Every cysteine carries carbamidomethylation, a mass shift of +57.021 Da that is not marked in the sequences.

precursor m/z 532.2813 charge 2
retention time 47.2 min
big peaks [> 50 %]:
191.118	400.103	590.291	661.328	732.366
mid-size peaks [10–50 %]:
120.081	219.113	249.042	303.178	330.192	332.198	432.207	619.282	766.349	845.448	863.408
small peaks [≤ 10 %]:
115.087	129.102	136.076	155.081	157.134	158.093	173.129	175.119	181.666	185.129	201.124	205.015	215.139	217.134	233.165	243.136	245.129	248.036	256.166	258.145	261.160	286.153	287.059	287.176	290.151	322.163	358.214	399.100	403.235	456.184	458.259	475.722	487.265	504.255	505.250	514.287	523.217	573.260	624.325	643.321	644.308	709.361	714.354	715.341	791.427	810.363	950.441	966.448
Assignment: AFLAAGTEQR, 0.99
Modified residues: none | Elemental formula: C46H74N14O15 | Calculated mass: 1062.5458 Da | Precursor error: +2.1 ppm | Cleavages seen: 6 of 9 | Protein match: Possible epoxide hydrolase EphF (Epoxide hydratase) (Arene-oxide hydratase) (ephF, P96811) | Species: Mycobacterium tuberculosis | Precursor neutral mass: 1062.548 Da
Labelled peaks:
  732.37 y7
  661.33 y6
  191.12 a2
  590.29 y5
  845.45 y8
  219.11 b2
  120.08 immonium F
  332.20 b3
  303.18 y2
  157.13 int LA-CO
  175.12 y1
  185.13 int LA
  403.24 b4
  233.17 int FL-CO
  715.34 y7-NH3
  261.16 int FL
  714.35 y7-H2O
  256.17 int LAA
  322.16 y6-H2O 2+
  643.32 y6-H2O
  286.15 y2-NH3
  158.09 y1-NH3
  573.26 y5-NH3

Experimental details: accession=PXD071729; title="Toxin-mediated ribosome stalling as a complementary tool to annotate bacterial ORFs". The specimen is from Mycobacterium tuberculosis H37Rv. Protein cleavage by trypsin. Acquired on Orbitrap Eclipse.